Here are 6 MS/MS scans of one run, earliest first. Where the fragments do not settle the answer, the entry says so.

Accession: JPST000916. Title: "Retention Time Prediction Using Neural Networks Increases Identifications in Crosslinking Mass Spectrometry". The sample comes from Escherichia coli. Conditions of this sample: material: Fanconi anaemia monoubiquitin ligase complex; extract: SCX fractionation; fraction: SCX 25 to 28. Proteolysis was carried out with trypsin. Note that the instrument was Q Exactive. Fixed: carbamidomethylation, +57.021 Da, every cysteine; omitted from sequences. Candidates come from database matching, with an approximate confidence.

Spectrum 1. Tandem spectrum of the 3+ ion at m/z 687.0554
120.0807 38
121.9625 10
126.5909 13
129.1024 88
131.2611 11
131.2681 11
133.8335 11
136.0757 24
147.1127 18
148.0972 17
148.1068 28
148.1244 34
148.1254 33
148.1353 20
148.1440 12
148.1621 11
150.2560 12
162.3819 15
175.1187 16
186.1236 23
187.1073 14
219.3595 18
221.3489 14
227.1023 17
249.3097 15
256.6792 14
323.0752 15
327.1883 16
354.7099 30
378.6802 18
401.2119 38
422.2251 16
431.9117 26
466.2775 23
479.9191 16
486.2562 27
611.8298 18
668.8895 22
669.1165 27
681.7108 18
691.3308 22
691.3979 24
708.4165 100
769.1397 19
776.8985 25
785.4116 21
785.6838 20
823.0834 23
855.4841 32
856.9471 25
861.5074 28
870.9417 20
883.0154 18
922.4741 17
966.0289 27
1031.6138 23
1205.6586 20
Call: KDELPKVM[Oxidation]AGLGIAVVSTSK (confidence 90%)
Chemical formula: C90H159N23O29S | Intensity explained: 20% | Order not shown by the fragments: D2-L4, P5-A9, G10-L11, G12-I13, A14-V16, S17-S19
Matched peaks: y1-H2O at 129.1024, y1 at 147.1127, b2-NH3 at 227.1023, y4 at 422.2251, b4 at 486.2562, y7 at 691.3979, y9 at 861.5074, y19²⁺ at 966.0289, y11 at 1031.6138

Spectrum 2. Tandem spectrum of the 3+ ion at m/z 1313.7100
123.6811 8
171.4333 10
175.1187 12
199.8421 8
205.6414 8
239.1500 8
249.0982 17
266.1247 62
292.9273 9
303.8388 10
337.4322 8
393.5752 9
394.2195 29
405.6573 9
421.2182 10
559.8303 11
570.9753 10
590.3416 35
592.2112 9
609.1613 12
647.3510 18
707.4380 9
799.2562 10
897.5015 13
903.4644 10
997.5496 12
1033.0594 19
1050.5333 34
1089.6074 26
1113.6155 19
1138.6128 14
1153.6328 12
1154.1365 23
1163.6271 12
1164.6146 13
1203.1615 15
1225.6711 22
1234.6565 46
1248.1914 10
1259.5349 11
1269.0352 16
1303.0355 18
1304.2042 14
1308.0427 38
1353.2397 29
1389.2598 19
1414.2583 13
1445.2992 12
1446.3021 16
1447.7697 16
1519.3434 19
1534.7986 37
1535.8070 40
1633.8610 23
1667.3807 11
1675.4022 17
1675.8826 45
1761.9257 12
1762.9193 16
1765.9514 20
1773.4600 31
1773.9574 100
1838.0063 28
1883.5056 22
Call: HQKPVPALNQPGGIVEKEAAIQVSNVAIFNAATGKADR (confidence 90%)
Chemical formula: C173H284N52O53 | Intensity explained: 63% | Order not shown by the fragments: H1-Q2, P4-V5, P6-Q10, P11-K17, E18-A19, N25-V26, N30-A32, T33-D37
Matched peaks: y1 at 175.1187, b2-NH3 at 249.0982, b2 at 266.1247, b3 at 394.2195, b5 at 590.3416, y6 at 647.3510, b17²⁺ at 897.5015, y9 at 903.4644, b19²⁺ at 997.5496, b20²⁺ at 1033.0594, y10 at 1050.5333, b21²⁺ at 1089.6074, b10 at 1113.6155, b22²⁺ at 1153.6328, b22²⁺ 13C at 1154.1365, y11 at 1163.6271, b23²⁺ at 1203.1615, y12 at 1234.6565, precursor-NH3³⁺ at 1308.0427, b26²⁺ at 1353.2397, b28²⁺ at 1445.2992, y14 at 1447.7697, y15 at 1534.7986, y15 13C at 1535.8070, y16 at 1633.8610, y33²⁺ at 1675.4022, y17 at 1761.9257, y17 13C at 1762.9193, y35²⁺ at 1773.4600, y35²⁺ 13C at 1773.9574

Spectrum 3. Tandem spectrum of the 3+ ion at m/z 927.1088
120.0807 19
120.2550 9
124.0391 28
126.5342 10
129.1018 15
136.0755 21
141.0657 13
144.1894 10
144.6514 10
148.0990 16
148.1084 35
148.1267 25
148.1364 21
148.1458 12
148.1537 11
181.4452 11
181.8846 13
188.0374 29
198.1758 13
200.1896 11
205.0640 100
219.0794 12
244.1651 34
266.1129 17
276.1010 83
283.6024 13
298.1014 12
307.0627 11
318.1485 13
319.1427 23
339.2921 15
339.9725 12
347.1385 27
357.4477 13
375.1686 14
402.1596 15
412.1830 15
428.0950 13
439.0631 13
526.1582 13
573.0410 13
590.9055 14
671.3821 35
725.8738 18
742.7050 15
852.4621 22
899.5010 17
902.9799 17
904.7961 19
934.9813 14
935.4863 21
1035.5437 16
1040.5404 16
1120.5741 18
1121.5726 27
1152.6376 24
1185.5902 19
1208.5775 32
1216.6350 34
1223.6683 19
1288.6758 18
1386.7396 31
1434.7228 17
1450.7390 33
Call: GM[Oxidation]AAEGNTYTGFLYAGLM[Oxidation]IDKQGNPK (confidence 90%)
Chemical formula: C121H187N31O40S2 | Intensity explained: 52% | Order not shown by the fragments: G1-M2, E5-Y9, T10-L13, Y14-A15, G16-M18, I19-D20, K21-N24, P25-K26
Matched peaks: immonium F at 120.0807, y1-H2O at 129.1018, immonium Y at 136.0755, b2-CH4SO at 141.0657, b2 at 205.0640, y2 at 244.1651, b3 at 276.1010, int GLM[Oxidation] at 318.1485, a4 at 319.1427, b4 at 347.1385, int EGNT at 402.1596, b5-CH4SO at 412.1830, y6 at 671.3821, y13²⁺ at 725.8738, y8 at 899.5010, y17-CH4SO²⁺ at 902.9799, y17²⁺ at 934.9813, y17²⁺ 13C at 935.4863, y11-CH4SO at 1152.6376, y22-NH3²⁺ at 1208.5775, y11 at 1216.6350, y12-CH4SO at 1223.6683, y13-CH4SO at 1386.7396, y13 at 1450.7390

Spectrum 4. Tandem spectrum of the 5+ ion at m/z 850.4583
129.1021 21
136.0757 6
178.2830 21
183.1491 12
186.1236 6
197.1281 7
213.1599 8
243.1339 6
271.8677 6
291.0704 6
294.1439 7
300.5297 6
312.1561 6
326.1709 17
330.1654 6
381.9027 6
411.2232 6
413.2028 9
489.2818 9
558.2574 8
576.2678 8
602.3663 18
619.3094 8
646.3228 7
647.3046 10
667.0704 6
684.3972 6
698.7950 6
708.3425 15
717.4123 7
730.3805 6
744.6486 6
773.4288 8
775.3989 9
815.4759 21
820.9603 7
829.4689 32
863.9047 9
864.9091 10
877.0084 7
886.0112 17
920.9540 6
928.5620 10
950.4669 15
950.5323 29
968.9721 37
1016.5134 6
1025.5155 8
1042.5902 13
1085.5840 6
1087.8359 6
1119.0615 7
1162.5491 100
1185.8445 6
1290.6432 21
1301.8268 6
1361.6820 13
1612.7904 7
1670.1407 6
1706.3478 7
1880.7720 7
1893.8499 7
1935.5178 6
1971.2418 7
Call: FGGKVINVINGKTDTLLEISVLPLDSYAKPDIEANYQGR (confidence 90%)
Chemical formula: C191H307N49O60 | Intensity explained: 63% | Order not shown by the fragments: F1-V5, N7-V8, N10-L16, I19-V21, P23-L24, D25-Y27, P30-D31, I32-E33, A34-R39
Matched peaks: immonium Y at 136.0757, int GK at 186.1236, int VI at 213.1599, int LE at 243.1339, int DTL-H2O at 312.1561, int PLD at 326.1709, int DTL at 330.1654, int PLDS at 413.2028, b5 at 489.2818, y15³⁺ at 576.2678, b6 at 602.3663, y17³⁺ at 646.3228, int PLDSYA at 647.3046, y6 at 708.3425, b8 at 815.4759, b16-NH3²⁺ at 820.9603, b16²⁺ at 829.4689, y15²⁺ at 863.9047, b17-H2O²⁺ at 877.0084, b17²⁺ at 886.0112, b9 at 928.5620, y8 at 950.4669, b18²⁺ at 950.5323, y17²⁺ at 968.9721, y18-H2O²⁺ at 1016.5134, y18²⁺ at 1025.5155, y10 at 1162.5491, y11 at 1290.6432, y12 at 1361.6820

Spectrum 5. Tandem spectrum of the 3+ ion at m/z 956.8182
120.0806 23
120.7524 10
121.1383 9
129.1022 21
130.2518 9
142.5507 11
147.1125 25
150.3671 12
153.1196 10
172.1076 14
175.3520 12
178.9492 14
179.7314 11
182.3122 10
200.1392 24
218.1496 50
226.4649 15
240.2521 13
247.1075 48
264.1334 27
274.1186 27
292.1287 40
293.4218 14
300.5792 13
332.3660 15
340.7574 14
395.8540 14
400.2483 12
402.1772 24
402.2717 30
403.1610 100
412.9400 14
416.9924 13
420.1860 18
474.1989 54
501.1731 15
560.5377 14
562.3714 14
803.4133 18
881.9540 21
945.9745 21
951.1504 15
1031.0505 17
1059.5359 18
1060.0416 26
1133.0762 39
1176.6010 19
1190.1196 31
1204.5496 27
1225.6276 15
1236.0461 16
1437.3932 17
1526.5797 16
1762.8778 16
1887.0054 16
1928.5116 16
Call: QYQALFNLEGVDLEFRDEALDAIAK (confidence 90%)
Chemical formula: C129H198N32O42 | Intensity explained: 51% | Order not shown by the fragments: Q1-Y2, A4-L5, N7-L8, E9-V11, D12-D21, A22-I23
Matched peaks: immonium F at 120.0806, y1-H2O at 129.1022, y1 at 147.1125, y2-H2O at 200.1392, y2 at 218.1496, a2 at 264.1334, b2-H2O at 274.1186, b2 at 292.1287, b3-H2O at 402.1772, y4 at 402.2717, b3-NH3 at 403.1610, b3 at 420.1860, b4-NH3 at 474.1989, y14²⁺ at 803.4133, y17²⁺ at 945.9745, precursor-NH3³⁺ at 951.1504, y19²⁺ at 1059.5359, y19²⁺ 13C at 1060.0416, y20²⁺ at 1133.0762

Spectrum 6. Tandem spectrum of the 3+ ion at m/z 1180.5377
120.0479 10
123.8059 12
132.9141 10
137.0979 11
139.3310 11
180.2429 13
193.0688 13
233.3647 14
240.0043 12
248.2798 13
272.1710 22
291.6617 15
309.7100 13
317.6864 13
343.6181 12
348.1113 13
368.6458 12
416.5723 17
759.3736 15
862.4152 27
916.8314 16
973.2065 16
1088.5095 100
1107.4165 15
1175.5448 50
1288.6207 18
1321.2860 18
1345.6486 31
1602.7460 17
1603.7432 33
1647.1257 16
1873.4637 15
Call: FM[Oxidation]SDASIYAFLSM[Oxidation]EQAIADAGLSPEAYQNNPR (confidence 60%)
Matched peaks: y2 at 272.1710, y7 at 862.4152, y9 at 1088.5095, y10 at 1175.5448, y11 at 1288.6207, y12 at 1345.6486, y15 at 1602.7460, y15 13C at 1603.7432